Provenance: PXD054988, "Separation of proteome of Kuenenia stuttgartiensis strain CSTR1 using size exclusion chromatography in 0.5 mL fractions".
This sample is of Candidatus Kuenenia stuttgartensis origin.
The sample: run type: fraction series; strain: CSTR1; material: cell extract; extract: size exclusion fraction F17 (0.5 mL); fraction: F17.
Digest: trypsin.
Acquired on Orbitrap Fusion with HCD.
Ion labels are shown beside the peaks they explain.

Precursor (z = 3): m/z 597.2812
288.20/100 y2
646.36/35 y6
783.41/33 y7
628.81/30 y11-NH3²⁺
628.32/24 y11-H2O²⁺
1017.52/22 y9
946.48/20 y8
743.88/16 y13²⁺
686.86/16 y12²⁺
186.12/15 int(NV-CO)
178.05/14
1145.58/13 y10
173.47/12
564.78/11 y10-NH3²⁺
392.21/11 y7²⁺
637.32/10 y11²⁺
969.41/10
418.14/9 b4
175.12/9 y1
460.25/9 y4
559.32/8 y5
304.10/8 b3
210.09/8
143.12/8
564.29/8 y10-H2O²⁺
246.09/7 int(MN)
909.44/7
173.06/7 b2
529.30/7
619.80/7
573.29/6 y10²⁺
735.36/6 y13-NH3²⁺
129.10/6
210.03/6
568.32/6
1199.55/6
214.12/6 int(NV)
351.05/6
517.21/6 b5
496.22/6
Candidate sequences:
  DGMNVQQAYHSVGDLR (0.99)
Mods: none | Precursor mass error: +0.2 ppm | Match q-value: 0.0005